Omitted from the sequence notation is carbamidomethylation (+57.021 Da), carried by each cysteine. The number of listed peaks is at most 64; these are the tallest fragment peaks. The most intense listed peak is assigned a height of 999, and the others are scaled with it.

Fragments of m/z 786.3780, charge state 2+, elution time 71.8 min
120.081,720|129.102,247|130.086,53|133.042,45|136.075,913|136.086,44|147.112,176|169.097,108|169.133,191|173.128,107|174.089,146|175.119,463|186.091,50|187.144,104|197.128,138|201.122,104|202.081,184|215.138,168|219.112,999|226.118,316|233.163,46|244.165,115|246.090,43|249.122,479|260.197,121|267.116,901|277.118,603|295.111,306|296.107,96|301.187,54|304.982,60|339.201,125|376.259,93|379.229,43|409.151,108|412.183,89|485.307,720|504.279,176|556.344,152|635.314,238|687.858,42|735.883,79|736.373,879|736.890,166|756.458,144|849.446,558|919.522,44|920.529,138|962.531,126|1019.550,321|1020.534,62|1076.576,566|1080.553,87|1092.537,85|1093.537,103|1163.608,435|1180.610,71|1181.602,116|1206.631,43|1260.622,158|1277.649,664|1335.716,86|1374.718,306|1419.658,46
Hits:
  YMNSGGLLTMSLER: 99%
Modified residues: none
Calculated mass: 1570.7483 Da
Error: -4.4 ppm
Intensity explained: 51%
Species: Mus musculus
Precursor neutral mass: 1570.741 Da
Fragment annotation:
136.075  immonium Y
173.128  int(SL-CO)
175.119  y1
187.144  int(LT-CO)
197.128  int(LT-H2O)
201.122  int(SL)
202.081  int(NS)
215.138  int(LT)
246.090  int(MN)
267.116  a2
295.111  b2
409.151  b3
504.279  y4
635.314  y5
736.373  y6
849.446  y7
962.531  y8
1019.550  y9
1076.576  y10
1163.608  y11
1260.622  y12-NH3
1277.649  y12
Likely co-fragmented peptide: FELTCYSLAPQIK (2+), giving y1 147.112, y2 260.197, b2 277.118, y4 485.307, y5 556.344, y7 756.458, y8 919.522

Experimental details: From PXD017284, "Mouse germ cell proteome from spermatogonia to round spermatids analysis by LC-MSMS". Derived from Mus musculus. Sample details: material: male germ cells; fraction: fraction 4. Protease for the digest: trypsin. Measured on Q Exactive HF (HCD).